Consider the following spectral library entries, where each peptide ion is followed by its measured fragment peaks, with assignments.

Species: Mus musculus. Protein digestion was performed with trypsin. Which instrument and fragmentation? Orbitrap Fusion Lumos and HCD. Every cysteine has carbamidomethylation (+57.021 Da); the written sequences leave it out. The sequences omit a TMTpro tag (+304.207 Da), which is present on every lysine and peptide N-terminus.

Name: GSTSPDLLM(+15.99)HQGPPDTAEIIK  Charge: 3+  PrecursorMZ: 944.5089
110.071 51 imm. H
155.093 11
173.149 3
178.262 24
193.109 4
213.087 17 int(PD)
221.103 10
230.170 24
238.130 3 int(HQ-CO)
249.098 5
257.107 4 int(M(+15.99)H-CO)
266.126 14 int(HQ)
285.102 5 int(M(+15.99)H)
302.135 3 int(TAE)
305.215 13 cleaved tag
310.139 9 int(PPD)
323.146 6 int(HQG)
323.225 5
326.171 6 int(PDL)
349.162 6
351.139 4
362.236 9 b1
367.161 5 int(GPPD)
388.288 6
406.185 5
411.188 6 int(PPDT)
425.218 8
449.269 10 b2
451.321 75 y1
462.244 3
481.759 17
482.224 4 int(PPDTA)
514.215 4 int(PDTAE)
522.323 4 a3
538.302 10
550.317 13 b3
564.405 49 y2
579.242 4
583.272 5
609.354 7 a4
611.267 14 int(PPDTAE)
619.339 12 b4-H2O
627.299 3 int(PDTAEI)
632.274 6
634.356 7
636.344 3
637.349 55 b4
644.379 24 y9++
648.353 4
648.854 5
650.280 4
656.862 14
668.294 4
677.490 27 y3
680.353 3 b10++
680.850 3 b10++ 13C
688.860 11
696.355 4
712.382 15
724.353 7
740.379 4
740.891 7
741.390 10
744.376 8 b11++
772.892 5 b12++
781.377 6
805.448 6 y12++
806.531 14 y4
837.438 7
847.462 3
848.424 3
849.428 100 b6
877.566 13 y5
886.946 3
894.459 6
917.506 5
923.508 5
934.522 5 a7
962.513 58 b7
978.616 20 y6
1046.019 4
1046.511 11
1047.596 6 a8
1075.597 48 b8
1078.023 3 b18++
1093.640 5 y7
1115.609 3
1130.629 3
1131.619 4
1132.633 6
1140.603 5
1158.635 31 b9-CH4SO
1189.656 3
1190.700 15 y8
1222.630 17 b9
1287.746 21 y9
1295.688 5 b10-CH4SO
1297.677 4
1344.767 22 y10
1455.806 6 y11-NH3
Confidence: very high, 99%

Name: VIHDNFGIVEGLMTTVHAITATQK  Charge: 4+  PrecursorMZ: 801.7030
107.967 7
110.071 24 imm. H
120.081 8 imm. F
149.082 12
149.095 9
149.102 10
149.114 13
149.121 13
149.127 20
149.134 37
149.140 28
149.147 100
149.155 57
149.161 39
149.168 23
149.174 19
149.181 10
149.187 9
149.193 12
149.206 12
156.008 11
158.964 37
166.740 8
167.269 10
173.357 8
178.257 63
178.267 18
207.155 8
209.103 10
276.967 10
339.191 15
385.229 21 b4++
404.283 18 b1
442.254 46 b5++
451.320 31 y1
467.534 13
501.788 11
515.785 21 b6++
517.367 15 b2
530.116 11
544.296 56 b7++
546.255 14
548.958 10
558.214 15
586.843 14
587.346 15 y8++
600.339 12
600.839 17 b8++
601.342 23 b8++ 13C
650.376 17 b9++
680.428 19 y3
699.446 10
722.152 13
743.409 16 b11++
751.466 13 y4
766.163 11
799.947 14 b12++
824.402 10
852.512 28 y5
856.988 12
888.497 12 y14++
944.536 15
953.026 16 y15++
1036.631 14 y7
1173.689 16 y8
1316.033 11
Confidence: very high, 99%

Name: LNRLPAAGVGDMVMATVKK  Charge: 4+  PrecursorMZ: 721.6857
101.071 7
104.053 8 imm. M
110.071 19
120.081 37
136.076 31
169.097 10
178.259 33
187.144 12
215.139 10
230.171 42
232.177 8
305.215 30 cleaved tag
323.225 78
376.253 11
388.289 15
418.297 9 b1
420.596 23
440.283 7
448.960 6
451.321 81 y1
458.290 19
489.337 15
492.281 8
495.986 9
520.678 8
522.358 6
529.344 7
529.678 13
542.373 10 y4++
549.342 6 b8++
563.367 16
564.405 15
572.029 13
572.363 35
572.697 68
576.369 7
577.893 6 y5++
582.363 8
587.045 7
595.028 7
595.710 10
596.042 42
596.377 79
598.877 6 b9++
620.378 22
621.872 6
622.374 6
624.739 9
630.389 9
634.071 13
634.396 7
637.384 7
643.412 13 y6++
651.437 10
657.874 15
658.128 7
662.393 7
671.398 100
684.901 59 b11++
686.932 8
709.403 7
711.907 7
717.182 7 parent-H2O++++
718.904 6
743.475 11
750.421 31 b12++
757.976 9
758.471 10 y8++
766.427 7
779.980 6
788.467 6
789.471 9
799.956 36 b13++
811.417 6
812.424 7
816.500 7
820.440 6
831.493 6
844.492 7 y10++
858.043 14
858.545 25
865.476 16 b14++
879.503 8
883.624 9 y2
885.526 6
893.561 20
894.062 35
896.540 8
900.985 14
903.865 6
908.534 14
909.536 44
942.514 16 b16-H2O++
950.600 8
951.502 8
1186.675 13
1212.672 6
1284.725 6
1285.237 16
1368.796 10 b11
Confidence: very high, 99%